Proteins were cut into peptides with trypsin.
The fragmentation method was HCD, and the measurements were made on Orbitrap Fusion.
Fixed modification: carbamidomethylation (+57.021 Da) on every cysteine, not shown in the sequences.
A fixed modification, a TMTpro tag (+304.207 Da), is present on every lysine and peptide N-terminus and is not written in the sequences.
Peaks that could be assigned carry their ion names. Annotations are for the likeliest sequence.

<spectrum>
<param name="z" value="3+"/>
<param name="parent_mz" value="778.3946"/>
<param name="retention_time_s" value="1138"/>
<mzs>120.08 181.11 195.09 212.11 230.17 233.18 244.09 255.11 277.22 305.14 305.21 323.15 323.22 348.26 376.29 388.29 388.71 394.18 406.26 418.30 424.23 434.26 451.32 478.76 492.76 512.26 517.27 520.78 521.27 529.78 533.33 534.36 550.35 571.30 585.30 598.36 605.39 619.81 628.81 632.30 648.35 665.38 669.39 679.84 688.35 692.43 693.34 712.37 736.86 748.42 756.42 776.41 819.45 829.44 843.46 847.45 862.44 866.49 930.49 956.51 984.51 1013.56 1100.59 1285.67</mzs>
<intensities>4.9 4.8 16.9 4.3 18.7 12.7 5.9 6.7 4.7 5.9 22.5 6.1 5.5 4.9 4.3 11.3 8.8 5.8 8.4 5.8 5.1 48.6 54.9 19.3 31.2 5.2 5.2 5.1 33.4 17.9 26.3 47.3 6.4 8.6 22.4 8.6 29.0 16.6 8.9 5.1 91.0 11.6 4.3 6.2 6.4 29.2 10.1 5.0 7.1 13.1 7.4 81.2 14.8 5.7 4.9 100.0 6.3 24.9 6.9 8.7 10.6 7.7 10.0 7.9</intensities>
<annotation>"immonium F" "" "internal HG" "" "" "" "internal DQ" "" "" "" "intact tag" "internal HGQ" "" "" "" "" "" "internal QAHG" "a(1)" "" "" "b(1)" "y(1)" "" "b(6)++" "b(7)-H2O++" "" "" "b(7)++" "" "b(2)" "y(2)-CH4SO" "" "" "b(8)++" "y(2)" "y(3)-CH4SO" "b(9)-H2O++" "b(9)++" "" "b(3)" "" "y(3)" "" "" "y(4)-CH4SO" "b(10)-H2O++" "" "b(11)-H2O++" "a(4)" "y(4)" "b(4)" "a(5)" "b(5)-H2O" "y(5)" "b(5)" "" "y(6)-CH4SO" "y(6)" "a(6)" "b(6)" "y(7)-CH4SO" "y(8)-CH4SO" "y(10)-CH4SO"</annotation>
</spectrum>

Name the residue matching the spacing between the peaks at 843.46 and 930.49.
The peaks are 87.03 apart, matching serine (S) with residue mass 87.03.

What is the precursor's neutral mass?
First m/z − 1.00728, then × 3: 2332.162 Da.

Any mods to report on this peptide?
Yes, list oxidation on M15.

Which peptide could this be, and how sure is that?
1. EVDQAHGQSFSSSAM[Oxidation]K, probability 0.99

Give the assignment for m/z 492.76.
Peak at m/z 492.76, assigned b(6)++: the first 6 residues (EVDQAH), charge 2+.

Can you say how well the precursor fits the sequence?
Theoretical m/z = 778.3944, thus error = +0.2 ppm.

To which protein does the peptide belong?
Transmembrane protein 201 (Tmem201, D3ZBW3), residues 195 to 210.

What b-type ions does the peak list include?
b1, b2, b3, b4, b5, b6, b7, b8 and b9.